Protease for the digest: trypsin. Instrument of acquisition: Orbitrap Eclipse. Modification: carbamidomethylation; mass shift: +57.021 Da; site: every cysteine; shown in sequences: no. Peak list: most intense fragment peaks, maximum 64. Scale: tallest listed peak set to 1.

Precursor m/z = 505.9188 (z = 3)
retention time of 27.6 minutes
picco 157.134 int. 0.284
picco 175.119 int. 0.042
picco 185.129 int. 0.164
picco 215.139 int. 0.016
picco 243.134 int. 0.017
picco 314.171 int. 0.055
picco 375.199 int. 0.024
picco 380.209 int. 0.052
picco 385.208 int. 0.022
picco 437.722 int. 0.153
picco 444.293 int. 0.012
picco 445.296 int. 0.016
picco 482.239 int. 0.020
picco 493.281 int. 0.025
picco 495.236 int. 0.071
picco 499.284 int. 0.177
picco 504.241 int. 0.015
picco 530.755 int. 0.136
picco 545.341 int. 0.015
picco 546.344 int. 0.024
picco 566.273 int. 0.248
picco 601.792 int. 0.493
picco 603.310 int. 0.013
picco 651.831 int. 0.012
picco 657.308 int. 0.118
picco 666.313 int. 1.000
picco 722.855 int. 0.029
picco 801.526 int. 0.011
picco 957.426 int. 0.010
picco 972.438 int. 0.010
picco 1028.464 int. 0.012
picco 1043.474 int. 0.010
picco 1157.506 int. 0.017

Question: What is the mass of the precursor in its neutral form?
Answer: Applying (m/z − 1.00728) × 3 yields 1514.735 Da.

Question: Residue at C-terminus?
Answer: R = arginine.

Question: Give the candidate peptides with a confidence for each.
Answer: ALEAAADDRVEAER [secure, 99%]

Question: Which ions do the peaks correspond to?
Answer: 157.134 (a2), 175.119 (y1), 185.129 (b2), 215.139 (int LE-CO), 243.134 (int LE), 314.171 (b3), 375.199 (y3), 380.209 (y6²⁺), 385.208 (b4), 437.722 (y7²⁺), 482.239 (y13³⁺), 495.236 (y8²⁺), 504.241 (y4), 530.755 (y9²⁺), 566.273 (y10²⁺), 601.792 (y11²⁺), 603.310 (y5), 657.308 (y12-H2O²⁺), 666.313 (y12²⁺), 722.855 (y13²⁺), 972.438 (y8-NH3), 1043.474 (y9-NH3)